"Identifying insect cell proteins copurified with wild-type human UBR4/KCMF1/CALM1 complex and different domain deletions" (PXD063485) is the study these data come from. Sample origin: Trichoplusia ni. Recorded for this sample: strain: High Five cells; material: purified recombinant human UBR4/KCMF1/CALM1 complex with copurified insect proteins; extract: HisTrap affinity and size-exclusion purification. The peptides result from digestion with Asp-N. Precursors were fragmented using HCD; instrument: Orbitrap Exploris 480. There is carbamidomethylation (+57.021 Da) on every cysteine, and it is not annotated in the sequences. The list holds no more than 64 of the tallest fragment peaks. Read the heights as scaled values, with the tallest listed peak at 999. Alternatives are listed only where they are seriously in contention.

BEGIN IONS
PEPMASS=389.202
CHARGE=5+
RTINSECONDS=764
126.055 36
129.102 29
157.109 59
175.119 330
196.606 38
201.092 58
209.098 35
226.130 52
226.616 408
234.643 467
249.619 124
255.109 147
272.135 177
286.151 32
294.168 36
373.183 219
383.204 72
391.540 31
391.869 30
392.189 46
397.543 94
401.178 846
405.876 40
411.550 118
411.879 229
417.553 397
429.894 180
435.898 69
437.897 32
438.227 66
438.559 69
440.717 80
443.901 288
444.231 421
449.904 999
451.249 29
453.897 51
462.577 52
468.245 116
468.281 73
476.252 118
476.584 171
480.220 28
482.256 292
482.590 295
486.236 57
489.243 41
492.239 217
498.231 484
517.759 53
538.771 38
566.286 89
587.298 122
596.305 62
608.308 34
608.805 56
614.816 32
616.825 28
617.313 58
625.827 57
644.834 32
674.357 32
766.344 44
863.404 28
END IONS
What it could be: {"DREPPPPERERDHRR": 0.99}
Modified residues: none; Formula: C79H128N32O26; Share of listed intensity explained: 62%; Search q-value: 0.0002; Source protein: Cleavage and polyadenylation specificity factor subunit 6 (LOC113500207, A0A7E5W943); Residues: 727-741; Observed mass: 1940.974 Da; Stretches of unproven order: D1-R2, P7-R11, H13-R14
Fragment matches: 449.904 -> y10³⁺, 401.178 -> b3, 498.231 -> b4, 234.643 -> y3²⁺, 417.553 -> y9³⁺, 175.119 -> y1, 482.590 -> y11³⁺ M+1, 482.256 -> y11³⁺, 373.183 -> a3, 492.239 -> b12³⁺, 272.135 -> b2, 255.109 -> b2-NH3, 249.619 -> b4²⁺, 468.281 -> y3, 383.204 -> int. REP, 157.109 -> y1-H2O, 617.313 -> y9-NH3²⁺, 201.092 -> b3²⁺, 625.827 -> y9²⁺, 226.130 -> y3-NH3²⁺, 453.897 -> b11³⁺, 294.168 -> int. HR, 674.357 -> y10²⁺, 286.151 -> int. RE, 451.249 -> y3-NH3, 480.220 -> b4-H2O, 616.825 -> y9-H2O²⁺